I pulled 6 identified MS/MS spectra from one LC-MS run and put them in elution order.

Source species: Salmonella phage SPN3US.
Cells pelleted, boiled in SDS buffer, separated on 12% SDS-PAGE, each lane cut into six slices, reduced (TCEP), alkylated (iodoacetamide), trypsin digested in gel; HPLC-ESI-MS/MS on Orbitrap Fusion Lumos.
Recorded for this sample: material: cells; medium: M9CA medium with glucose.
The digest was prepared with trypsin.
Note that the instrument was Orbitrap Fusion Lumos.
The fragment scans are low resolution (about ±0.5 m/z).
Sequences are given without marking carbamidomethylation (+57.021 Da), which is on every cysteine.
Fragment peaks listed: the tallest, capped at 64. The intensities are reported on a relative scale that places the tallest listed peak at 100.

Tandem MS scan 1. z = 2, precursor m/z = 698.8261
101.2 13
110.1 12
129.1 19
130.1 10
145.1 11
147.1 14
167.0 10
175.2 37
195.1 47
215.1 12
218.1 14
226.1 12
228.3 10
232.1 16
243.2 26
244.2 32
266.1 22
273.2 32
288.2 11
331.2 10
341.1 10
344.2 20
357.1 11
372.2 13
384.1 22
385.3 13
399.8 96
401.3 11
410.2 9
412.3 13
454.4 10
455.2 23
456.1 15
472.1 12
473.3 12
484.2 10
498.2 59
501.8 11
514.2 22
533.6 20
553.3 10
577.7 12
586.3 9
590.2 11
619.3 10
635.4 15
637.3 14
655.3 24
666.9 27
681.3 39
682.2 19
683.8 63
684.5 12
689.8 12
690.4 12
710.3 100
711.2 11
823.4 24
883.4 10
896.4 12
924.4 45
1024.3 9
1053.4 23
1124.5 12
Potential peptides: {"SGQAETLPDHEGR": "99%"}
Peaks accounted for: {"y1": 175.2, "y2": 232.1, "y4": 498.2, "y6": 710.3, "y7": 823.4, "y7++": 412.3, "y8": 924.4, "y9": 1053.4, "y10": 1124.5, "y12++": 655.3, "b2": 145.1, "b3": 273.2, "b4": 344.2, "y2-NH3": 215.1, "b5-H2O": 455.2, "precursor-H2O++": 689.8, "imm(H)": 110.1, "y6 isotope": 711.2}

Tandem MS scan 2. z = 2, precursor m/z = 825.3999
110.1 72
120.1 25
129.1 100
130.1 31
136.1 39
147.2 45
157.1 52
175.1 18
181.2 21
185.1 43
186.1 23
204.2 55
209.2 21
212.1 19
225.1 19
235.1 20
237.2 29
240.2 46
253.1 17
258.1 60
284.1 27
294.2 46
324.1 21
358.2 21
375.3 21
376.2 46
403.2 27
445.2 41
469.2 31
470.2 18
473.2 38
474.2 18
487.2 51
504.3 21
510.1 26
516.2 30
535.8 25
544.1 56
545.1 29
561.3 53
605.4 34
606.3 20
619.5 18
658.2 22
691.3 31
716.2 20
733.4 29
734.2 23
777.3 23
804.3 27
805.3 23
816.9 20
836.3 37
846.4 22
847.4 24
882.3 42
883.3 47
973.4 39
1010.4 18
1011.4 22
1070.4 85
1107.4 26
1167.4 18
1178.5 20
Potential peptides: {"GYDHAFLLQTQGDGK": "99%"}
Peaks accounted for: {"y1": 147.2, "y2": 204.2, "y4": 376.2, "y5": 504.3, "y6": 605.4, "y7": 733.4, "y8": 846.4, "b4": 473.2, "b5": 544.1, "b6": 691.3, "b7": 804.3, "y1-H2O": 129.1, "a4": 445.2, "a5": 516.2, "y4-H2O or y7-H2O++": 358.2, "imm(H)": 110.1, "imm(F)": 120.1, "imm(Y)": 136.1}

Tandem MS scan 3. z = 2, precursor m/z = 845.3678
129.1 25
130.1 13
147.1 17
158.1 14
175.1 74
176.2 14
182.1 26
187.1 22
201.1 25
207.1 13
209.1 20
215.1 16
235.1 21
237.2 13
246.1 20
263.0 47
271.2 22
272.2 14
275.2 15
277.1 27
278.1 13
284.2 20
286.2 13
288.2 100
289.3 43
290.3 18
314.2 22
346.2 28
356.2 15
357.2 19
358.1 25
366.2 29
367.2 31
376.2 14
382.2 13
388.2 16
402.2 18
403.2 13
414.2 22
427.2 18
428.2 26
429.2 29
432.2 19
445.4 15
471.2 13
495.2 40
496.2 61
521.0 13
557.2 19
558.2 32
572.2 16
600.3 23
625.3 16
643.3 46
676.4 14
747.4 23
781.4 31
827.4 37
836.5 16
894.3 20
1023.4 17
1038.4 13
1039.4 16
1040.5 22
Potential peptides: {"DM[Oxidation]LGSM[Oxidation]EFACAVAGAK": "99%"}
Peaks accounted for: {"y1": 147.1, "y3": 275.2, "y4": 346.2, "y5": 445.4, "y7": 676.4, "y8": 747.4, "y9": 894.3, "y10": 1023.4, "b2": 263.0, "b3": 376.2, "y1-H2O": 129.1, "y2-NH3": 201.1, "y5-H2O": 427.2, "y5-NH3": 428.2, "b3-H2O": 358.1, "a2": 235.1, "precursor-H2O++": 836.5}

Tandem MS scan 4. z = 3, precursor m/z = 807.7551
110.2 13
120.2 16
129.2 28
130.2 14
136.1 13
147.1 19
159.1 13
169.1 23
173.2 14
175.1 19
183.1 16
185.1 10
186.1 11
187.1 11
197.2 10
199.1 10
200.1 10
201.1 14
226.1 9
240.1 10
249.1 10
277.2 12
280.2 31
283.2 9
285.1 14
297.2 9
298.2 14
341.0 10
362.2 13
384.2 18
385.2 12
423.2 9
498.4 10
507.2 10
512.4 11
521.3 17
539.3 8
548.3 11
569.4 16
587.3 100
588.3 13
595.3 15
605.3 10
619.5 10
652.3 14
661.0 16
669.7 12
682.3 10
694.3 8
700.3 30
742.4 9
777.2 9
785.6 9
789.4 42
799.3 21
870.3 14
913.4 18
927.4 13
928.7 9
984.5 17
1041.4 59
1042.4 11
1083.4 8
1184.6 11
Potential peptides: {"[Acetyl]-SQTVHFQGNPVTVANVIPQAGSK": "99%"}
Peaks accounted for: {"y1": 147.1, "y4": 362.2, "y6": 587.3, "y7": 700.3, "y8": 799.3, "y9": 913.4, "y10": 984.5, "y12": 1184.6, "b5": 595.3, "b5++": 298.2, "b6": 742.4, "b7": 870.3, "b8": 927.4, "b9": 1041.4, "b9++": 521.3, "b11++": 619.5, "b12++": 669.7, "b3-H2O": 341.0, "imm(F)": 120.2, "y6 isotope": 588.3, "b9 isotope": 1042.4}

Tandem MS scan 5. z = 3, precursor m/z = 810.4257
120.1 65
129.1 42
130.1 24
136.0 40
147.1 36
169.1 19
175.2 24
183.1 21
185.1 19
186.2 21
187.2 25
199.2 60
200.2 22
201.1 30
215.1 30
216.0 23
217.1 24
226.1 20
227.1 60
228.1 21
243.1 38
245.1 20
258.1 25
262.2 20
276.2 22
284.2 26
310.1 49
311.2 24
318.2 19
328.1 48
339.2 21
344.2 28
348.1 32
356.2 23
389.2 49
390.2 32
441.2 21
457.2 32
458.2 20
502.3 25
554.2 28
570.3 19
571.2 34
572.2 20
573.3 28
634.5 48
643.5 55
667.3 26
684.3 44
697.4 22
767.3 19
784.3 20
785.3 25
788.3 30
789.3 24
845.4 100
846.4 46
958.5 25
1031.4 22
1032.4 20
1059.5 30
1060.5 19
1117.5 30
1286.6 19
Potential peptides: {"LSQQNITMDLPETLGSQAILEK": "99%"}
Peaks accounted for: {"y1": 147.1, "y2": 276.2, "y3": 389.2, "y4": 502.3, "y5": 573.3, "y7": 788.3, "y8": 845.4, "y9": 958.5, "y10": 1059.5, "y12++": 643.5, "b2": 201.1, "b4": 457.2, "b5": 571.2, "b6": 684.3, "b7": 785.3, "b9": 1031.4, "y1-H2O": 129.1, "y2-H2O": 258.1, "b2-H2O": 183.1, "b5-NH3": 554.2, "b6-NH3": 667.3, "b7-H2O": 767.3, "y8 isotope": 846.4, "y10 isotope": 1060.5}

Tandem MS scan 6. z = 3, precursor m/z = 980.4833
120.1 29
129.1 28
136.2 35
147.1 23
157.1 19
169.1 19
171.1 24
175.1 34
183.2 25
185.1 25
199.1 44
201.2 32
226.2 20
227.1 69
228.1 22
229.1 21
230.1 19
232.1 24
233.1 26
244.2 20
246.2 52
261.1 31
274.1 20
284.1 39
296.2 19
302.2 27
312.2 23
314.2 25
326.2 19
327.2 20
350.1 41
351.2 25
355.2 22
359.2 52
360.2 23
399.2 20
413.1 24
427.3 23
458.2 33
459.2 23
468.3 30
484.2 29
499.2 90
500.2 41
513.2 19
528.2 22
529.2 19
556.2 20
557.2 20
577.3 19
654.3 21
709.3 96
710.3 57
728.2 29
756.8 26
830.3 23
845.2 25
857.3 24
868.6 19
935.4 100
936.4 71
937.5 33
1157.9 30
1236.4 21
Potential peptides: {"MNIVVAEDLYPESLEGDEPEPLPQVR": "90%"}
Peaks accounted for: {"y1": 175.1, "y2": 274.1, "y4": 499.2, "y6": 709.3, "y6++": 355.2, "y8": 935.4, "y8++": 468.3, "y11": 1236.4, "b2": 246.2, "b3": 359.2, "b4": 458.2, "y1-H2O": 157.1, "imm(Y)": 136.2, "y6 isotope": 710.3, "y8 isotope": 936.4}